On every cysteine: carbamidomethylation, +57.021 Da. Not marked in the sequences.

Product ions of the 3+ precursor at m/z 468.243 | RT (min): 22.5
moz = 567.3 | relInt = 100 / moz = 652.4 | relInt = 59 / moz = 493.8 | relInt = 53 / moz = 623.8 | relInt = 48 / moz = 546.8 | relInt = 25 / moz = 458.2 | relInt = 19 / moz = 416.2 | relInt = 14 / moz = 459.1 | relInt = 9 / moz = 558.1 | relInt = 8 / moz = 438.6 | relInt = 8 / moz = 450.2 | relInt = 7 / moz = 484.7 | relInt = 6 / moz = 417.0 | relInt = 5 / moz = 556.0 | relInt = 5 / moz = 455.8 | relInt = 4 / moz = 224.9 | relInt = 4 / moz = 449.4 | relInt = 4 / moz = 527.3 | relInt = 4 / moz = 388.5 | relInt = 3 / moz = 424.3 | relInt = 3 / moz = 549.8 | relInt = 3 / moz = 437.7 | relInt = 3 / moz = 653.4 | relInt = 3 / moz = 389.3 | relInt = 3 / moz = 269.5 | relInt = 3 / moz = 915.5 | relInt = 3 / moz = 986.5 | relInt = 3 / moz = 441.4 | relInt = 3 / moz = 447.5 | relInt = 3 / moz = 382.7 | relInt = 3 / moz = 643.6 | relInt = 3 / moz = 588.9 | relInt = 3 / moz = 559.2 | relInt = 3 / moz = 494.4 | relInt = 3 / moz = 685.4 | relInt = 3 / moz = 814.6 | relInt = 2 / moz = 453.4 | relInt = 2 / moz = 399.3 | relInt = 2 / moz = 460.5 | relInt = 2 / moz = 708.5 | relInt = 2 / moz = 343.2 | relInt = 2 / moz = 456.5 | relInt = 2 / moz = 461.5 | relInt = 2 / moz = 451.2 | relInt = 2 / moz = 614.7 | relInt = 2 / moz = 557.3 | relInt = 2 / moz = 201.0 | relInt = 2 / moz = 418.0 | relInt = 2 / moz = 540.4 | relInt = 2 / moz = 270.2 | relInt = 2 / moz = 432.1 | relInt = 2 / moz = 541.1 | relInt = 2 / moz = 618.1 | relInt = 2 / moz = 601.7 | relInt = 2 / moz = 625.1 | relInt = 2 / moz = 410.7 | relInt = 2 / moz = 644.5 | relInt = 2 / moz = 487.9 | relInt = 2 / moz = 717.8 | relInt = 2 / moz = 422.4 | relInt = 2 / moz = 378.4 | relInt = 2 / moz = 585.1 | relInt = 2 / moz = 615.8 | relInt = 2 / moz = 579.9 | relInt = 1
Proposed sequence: VGLFATEGTHQSR (almost certain, 99%)
Modified residues: none; Calculated monoisotopic mass: 1401.7001 Da; Intensity explained: 65%; Backbone bonds with an ion: 7 of 12; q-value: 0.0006; Protein match: Aspartate racemase (C8U37_101107, A0A2T5IR19); Protein positions: 123-135; Order not fixed by the main ion series: T6-E7, G8-T9, H10-R13
Peaks accounted for: 343.2: y6++, 416.2: y11+++, 458.2: y8++, 493.8: y9++, 527.3: y4+, 558.1: y10-H2O++, 567.3: y10++, 623.8: y11++, 652.4: y12++, 685.4: y6+, 915.5: y8+, 986.5: y9+

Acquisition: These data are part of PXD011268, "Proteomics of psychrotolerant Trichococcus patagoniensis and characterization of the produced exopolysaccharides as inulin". The biological material was derived from Trichococcus patagoniensis. Experimental condition: strain: DSM 18806T; material: cells; treatment: growth at 30 °C; extract: French press lysate, in-gel tryptic digest; fraction: gel slice c. The proteins underwent trypsin digestion. The peptide ions were fragmented by CID; the mass spectrometer was LTQ Orbitrap. The fragment scans are low resolution (about ±0.5 m/z).